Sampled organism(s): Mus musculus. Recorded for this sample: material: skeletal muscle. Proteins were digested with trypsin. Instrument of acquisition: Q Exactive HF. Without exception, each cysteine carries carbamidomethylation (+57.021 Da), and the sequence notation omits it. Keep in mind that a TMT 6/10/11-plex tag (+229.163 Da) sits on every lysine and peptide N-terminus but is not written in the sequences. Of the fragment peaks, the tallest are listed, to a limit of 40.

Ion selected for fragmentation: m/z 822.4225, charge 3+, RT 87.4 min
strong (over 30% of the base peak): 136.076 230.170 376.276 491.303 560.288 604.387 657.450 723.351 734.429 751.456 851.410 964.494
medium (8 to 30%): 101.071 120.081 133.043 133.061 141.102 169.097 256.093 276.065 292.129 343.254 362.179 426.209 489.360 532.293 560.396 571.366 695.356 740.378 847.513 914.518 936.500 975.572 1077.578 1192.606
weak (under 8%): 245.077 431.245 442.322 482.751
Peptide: SNEYQLIDCAQYFLDK
Match probability: 0.99
Mods: only the fixed ones; Chemical formula: C105[13C]8H171N23[15N]2O34S; Theoretical neutral mass: 2464.2350 Da; Intensity explained: 76%; Backbone bonds with an ion: 12 of 15; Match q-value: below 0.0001; Organism: Mus musculus
Marked peaks: {"376.28": "y1", "491.30": "y2", "604.39": "y3", "751.46": "y4", "914.52": "y5", "431.25": "b2", "560.29": "b3", "723.35": "b4", "851.41": "b5", "964.49": "b6", "1077.58": "b7", "1192.61": "b8", "734.43": "y4-NH3", "532.29": "a3", "695.36": "a4", "936.50": "a6", "276.07": "internal DC", "292.13": "internal YQ", "101.07": "Q immonium", "120.08": "F immonium", "133.04": "C(cam) immonium", "136.08": "Y immonium", "230.17": "cleaved tag"}
Looks chimeric with: IVEYLQSYDEITAM[Oxidation]TGDGVNDAPALK [z=4] - b2 442.32, y2 489.36, y3 560.40, b3 571.37, y4 657.45, b5 847.51, b6 975.57